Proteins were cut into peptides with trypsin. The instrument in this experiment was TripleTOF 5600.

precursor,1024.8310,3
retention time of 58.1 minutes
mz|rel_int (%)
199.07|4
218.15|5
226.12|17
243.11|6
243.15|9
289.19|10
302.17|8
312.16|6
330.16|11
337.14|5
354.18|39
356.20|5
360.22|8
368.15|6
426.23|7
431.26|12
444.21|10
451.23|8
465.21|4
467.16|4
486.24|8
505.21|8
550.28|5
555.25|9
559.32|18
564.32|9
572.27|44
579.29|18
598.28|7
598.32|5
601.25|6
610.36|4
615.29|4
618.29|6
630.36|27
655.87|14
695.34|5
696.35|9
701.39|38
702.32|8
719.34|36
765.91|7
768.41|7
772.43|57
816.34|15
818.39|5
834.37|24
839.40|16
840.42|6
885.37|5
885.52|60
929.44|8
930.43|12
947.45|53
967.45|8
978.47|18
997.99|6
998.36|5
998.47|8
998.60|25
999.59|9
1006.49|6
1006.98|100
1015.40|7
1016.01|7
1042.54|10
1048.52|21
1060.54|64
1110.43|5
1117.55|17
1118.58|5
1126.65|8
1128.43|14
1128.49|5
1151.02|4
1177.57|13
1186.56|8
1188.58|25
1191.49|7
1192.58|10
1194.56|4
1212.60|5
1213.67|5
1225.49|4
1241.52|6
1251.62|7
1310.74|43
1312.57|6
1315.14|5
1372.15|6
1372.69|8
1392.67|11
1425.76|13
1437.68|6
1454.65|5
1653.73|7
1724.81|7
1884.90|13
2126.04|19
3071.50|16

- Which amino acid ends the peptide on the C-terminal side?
  Lysine (K).

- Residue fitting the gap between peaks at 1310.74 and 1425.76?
  Spacing 115.02 -> aspartate (D), residue mass 115.03.

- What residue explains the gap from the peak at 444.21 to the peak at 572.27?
  gap=128.06; residue=glutamine (Q); residue mass=128.06

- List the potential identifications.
  1. (+42.01)-SSLNQFDLLGADDNDDPSQLLAAAQAAAAK [0.99]

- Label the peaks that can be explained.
  199.07 b2-H2O | 218.15 y2 | 243.11 int NQ | 289.19 y3 | 302.17 a3 | 312.16 b3-H2O | 330.16 b3 | 360.22 y4 | 431.26 y5 | 444.21 b4 | 505.21 int NQFD | 559.32 y6 | 572.27 b5 | 610.36 int PSQLLA | 630.36 y7 | 655.87 y14++ | 701.39 y8 | 702.32 b6-NH3 | 719.34 b6 | 772.43 y9 | 816.34 b7-H2O | 834.37 b7 | 885.52 y10 | 929.44 b8-H2O | 930.43 b8-NH3 | 947.45 b8 | 978.47 y20++ | 997.99 y21-H2O++ | 998.47 y21-NH3++ | 998.60 y11 | 1006.98 y21++ | 1042.54 b9-H2O | 1060.54 b9 | 1117.55 b10 | 1126.65 y12 | 1177.57 y24++ | 1188.58 b11 | 1213.67 y13 | 1310.74 y14 | 1315.14 y26++ | 1372.15 y27++ | 1425.76 y15 | 1884.90 y19 | 2126.04 y22

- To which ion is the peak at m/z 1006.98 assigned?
  The peak at m/z 1006.98 comes from y21++, that is, the last 21 residues (GADDNDDPSQLLAAAQAAAAK), charge 2+.

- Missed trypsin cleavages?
  Missed cleavages: none.

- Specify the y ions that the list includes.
  y2, y3, y4, y5, y6, y7, y8, y9, y10, y11, y12, y13, y14, y15, y19, y20, y21, y22, y24, y26 and y27.